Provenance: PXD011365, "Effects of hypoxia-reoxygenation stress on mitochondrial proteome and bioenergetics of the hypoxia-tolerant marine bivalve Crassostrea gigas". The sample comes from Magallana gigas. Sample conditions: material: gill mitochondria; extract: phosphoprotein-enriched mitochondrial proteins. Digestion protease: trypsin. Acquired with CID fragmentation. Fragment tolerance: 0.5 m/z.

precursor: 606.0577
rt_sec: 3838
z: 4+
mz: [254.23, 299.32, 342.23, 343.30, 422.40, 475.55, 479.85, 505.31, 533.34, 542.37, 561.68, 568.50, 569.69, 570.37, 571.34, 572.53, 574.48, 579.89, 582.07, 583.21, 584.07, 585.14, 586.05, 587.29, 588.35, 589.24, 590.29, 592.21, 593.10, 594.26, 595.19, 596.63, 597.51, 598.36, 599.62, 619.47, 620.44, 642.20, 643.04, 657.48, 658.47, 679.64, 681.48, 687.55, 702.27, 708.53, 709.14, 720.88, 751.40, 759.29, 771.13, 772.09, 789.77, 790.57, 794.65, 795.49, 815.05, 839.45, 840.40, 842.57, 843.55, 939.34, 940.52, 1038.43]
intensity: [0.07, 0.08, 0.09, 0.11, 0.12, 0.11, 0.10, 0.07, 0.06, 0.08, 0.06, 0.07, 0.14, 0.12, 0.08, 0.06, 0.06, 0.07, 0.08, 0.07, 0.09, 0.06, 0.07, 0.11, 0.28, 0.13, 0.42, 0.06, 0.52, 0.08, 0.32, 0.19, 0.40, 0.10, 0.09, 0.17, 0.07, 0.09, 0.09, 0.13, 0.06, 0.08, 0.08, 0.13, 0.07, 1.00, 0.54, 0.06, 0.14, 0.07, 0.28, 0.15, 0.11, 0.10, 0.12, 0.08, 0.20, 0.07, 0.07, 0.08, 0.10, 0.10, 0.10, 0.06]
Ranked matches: {"(cam)-LKPHLM(ox)SEEVPEDWDAKPVK": "65%", "LKPH(cam)LM(ox)SEEVPEDWDAKPVK": "10%", "LK(cam)PHLM(ox)SEEVPEDWDAKPVK": "5%"}
The doubt is over which residue is modified.
Assigned peaks (top candidate): 343.30 = y3, 542.37 = y5, 657.48 = y6, 843.55 = y7, 422.40 = y7^2+, 479.85 = y8^2+, 593.10 = y10^2+, 642.20 = y11^2+, 815.05 = y14^2+, 708.53 = y18^3+, 299.32 = b2, 533.34 = b4, 569.69 = b9^2+, 619.47 = b10^2+, 789.77 = b13^2+, 940.52 = b15^2+ or y8-H2O, 658.47 = y6 iso1